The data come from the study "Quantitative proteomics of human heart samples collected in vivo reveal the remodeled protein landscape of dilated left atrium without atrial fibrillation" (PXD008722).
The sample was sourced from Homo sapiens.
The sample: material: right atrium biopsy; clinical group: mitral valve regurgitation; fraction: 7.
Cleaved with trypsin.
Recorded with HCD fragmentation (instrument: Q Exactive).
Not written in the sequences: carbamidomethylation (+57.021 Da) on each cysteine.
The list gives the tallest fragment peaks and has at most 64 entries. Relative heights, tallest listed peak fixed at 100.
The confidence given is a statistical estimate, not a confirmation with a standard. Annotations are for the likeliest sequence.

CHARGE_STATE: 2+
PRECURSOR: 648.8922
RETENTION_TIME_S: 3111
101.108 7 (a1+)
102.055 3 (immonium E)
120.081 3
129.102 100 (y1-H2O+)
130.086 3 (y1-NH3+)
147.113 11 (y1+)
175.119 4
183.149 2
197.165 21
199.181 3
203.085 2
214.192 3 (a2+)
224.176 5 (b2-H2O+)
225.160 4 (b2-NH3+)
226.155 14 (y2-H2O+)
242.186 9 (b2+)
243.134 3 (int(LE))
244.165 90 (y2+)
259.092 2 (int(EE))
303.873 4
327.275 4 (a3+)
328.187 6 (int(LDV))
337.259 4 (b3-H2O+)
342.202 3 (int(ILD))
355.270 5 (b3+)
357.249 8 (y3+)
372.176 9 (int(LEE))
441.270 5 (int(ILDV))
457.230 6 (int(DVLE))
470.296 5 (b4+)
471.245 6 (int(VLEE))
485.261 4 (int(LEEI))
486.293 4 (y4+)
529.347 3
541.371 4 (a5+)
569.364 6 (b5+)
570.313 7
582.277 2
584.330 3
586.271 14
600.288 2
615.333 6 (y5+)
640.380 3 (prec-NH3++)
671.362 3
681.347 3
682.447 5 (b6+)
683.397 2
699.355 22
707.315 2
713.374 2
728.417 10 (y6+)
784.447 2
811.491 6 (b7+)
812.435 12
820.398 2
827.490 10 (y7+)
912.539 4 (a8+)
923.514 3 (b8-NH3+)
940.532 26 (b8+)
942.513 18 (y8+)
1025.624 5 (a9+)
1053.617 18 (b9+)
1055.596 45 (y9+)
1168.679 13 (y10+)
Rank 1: KILDVLEEIPK
ID confidence: firm
Next best: none found
Monoisotopic mass: 1295.7701 Da | Precursor mass error: -0.2 ppm | Share of listed intensity explained: 81% | Bond coverage: 10 of 10 | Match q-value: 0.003 | Protein match: NADH dehydrogenase [ubiquinone] 1 alpha subcomplex subunit 5 (NDUFA5, Q16718)